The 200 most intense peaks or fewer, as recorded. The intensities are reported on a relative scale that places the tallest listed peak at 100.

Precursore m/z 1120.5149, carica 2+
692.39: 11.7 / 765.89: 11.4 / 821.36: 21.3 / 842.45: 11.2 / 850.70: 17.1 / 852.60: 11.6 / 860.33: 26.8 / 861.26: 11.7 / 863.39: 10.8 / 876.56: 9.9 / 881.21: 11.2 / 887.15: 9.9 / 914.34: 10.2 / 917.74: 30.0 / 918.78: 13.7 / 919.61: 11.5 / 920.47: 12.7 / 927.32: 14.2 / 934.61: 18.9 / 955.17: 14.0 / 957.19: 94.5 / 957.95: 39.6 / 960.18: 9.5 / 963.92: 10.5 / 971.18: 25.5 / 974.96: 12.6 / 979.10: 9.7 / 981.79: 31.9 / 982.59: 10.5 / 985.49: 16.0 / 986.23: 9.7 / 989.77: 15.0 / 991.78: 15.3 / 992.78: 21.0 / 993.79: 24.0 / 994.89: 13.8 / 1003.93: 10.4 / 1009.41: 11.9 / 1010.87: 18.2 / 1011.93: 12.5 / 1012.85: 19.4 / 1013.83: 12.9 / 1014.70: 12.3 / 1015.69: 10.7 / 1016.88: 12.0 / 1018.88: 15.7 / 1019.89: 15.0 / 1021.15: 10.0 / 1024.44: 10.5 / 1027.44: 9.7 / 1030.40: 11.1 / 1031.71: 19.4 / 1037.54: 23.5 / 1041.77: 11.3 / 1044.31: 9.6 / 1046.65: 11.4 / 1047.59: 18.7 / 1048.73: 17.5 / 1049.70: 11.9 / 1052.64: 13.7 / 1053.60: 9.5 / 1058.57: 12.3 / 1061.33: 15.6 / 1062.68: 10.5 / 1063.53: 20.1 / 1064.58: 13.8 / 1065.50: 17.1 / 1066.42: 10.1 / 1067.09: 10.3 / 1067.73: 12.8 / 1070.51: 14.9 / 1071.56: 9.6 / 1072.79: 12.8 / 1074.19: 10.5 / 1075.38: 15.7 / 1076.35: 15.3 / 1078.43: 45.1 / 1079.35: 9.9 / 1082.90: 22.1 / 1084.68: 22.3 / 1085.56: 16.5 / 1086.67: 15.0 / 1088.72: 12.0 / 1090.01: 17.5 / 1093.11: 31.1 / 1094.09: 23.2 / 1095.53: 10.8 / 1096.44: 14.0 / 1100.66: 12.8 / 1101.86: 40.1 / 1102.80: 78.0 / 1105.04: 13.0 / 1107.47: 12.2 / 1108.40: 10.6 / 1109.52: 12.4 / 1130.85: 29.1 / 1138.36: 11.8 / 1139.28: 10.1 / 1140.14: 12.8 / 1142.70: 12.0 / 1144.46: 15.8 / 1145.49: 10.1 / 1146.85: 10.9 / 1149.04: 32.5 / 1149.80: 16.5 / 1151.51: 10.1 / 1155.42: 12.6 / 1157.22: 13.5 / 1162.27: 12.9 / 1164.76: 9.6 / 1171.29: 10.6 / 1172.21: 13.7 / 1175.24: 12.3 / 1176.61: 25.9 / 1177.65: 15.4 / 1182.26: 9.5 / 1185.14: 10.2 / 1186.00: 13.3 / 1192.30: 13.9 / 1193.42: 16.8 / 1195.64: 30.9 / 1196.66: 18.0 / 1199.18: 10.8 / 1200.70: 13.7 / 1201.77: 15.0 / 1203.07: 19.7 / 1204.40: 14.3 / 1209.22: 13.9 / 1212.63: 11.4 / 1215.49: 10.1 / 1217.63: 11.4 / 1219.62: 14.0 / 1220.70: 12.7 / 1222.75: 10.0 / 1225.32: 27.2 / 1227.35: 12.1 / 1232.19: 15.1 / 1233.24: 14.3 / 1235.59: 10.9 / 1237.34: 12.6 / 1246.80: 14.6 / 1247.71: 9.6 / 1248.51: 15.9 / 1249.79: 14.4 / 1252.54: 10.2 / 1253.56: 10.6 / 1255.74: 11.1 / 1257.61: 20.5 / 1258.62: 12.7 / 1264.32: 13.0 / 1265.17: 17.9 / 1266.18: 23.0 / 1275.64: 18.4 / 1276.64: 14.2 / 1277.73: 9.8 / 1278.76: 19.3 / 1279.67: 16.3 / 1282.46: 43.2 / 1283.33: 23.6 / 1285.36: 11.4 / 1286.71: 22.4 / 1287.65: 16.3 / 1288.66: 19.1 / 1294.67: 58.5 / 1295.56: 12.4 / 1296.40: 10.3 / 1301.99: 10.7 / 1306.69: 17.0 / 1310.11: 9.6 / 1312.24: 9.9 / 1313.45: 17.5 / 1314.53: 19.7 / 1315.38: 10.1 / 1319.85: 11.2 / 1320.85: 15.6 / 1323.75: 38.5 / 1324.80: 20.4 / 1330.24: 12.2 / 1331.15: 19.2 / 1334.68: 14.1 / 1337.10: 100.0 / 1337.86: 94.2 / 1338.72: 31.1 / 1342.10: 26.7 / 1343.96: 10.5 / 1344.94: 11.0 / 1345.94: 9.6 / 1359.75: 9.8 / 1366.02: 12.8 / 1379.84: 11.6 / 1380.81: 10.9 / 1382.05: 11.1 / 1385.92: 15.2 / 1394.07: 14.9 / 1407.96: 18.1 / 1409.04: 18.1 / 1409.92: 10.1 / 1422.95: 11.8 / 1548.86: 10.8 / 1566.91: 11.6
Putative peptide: LEAAEC[Carbamidomethyl]GSVFELLEMEDAAR
Certainty: 90%
Alternatives: none close
Theoretical neutral mass: 2239.0137 Da
Bond coverage: 7 of 19
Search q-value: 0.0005
From protein: Uncharacterized protein (CHLRE_17g744147v5, A0A2K3CS00)
Neutral mass: 2239.015 Da
Peak labels: y11 at 1323.75; b9 at 917.74; y10 at 1176.61; y7 at 821.36; y11 isotope at 1324.80; y8 at 934.61; y9 at 1047.59; y10 isotope at 1177.65; b9 isotope at 918.78; y6 at 692.39; y14 at 1566.91

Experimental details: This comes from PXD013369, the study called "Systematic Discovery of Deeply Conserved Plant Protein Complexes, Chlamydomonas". Material from Chlamydomonas reinhardtii was analysed. Recorded for this sample: run type: fraction series; strain: UTEX 2337 (cell wall-less); material: whole cells; extract: nuclear extract (CelLytic PN kit); method: size exclusion fractionation (BioSep-SEC-s4000), Orbitrap Fusion; fraction: 27. Proteins were subjected to digestion with trypsin. Expect fragment mass errors of up to 0.5 m/z.